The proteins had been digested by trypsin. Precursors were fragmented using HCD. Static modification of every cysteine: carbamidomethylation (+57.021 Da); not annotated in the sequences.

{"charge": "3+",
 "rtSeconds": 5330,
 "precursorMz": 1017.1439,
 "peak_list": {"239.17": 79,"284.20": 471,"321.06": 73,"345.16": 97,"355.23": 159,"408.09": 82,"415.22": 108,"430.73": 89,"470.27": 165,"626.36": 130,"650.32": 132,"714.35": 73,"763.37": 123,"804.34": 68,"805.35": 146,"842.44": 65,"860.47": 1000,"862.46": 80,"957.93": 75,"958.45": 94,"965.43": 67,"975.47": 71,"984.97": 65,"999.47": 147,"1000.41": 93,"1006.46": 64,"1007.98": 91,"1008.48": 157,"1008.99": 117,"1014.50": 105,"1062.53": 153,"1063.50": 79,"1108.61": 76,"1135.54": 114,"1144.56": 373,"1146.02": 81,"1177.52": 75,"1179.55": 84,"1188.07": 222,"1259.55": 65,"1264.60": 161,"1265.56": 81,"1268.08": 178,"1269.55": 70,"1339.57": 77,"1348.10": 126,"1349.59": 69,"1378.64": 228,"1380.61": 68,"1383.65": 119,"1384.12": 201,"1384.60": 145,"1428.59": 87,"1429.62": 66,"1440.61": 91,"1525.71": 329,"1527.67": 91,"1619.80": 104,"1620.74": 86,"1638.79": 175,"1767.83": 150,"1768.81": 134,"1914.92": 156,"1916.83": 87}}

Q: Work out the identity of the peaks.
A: 284.20 is b3; 345.16 is internal LAC; 355.23 is b4; 430.73 is y8^2+; 470.27 is y4; 626.36 is y6; 650.32 is internal PYLFE; 860.47 is y8; 1014.50 is y18^2+; 1062.53 is y10; 1135.54 is b10; 1144.56 is y20^2+; 1179.55 is y21-NH3^2+; 1188.07 is y21^2+; 1259.55 is y22-NH3^2+; 1264.60 is y12; 1268.08 is y22^2+; 1339.57 is y23-NH3^2+; 1348.10 is y23^2+; 1378.64 is y13; 1525.71 is y14; 1638.79 is y15; 1767.83 is y16; 1768.81 is b15-NH3; 1914.92 is y17

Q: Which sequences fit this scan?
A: AVLACCSPYLFEIFNSDSDPHGVSHVK
Confidence: 0.99

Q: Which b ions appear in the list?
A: b3, b4 and b10.

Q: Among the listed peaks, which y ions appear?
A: y4, y6, y8, y10, y12, y13, y14, y15, y16, y17, y18, y20, y21, y22 and y23.

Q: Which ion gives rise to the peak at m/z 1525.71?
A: The annotation at m/z 1525.71 is y14, which stands for the last 14 residues (FNSDSDPHGVSHVK), charge 1+.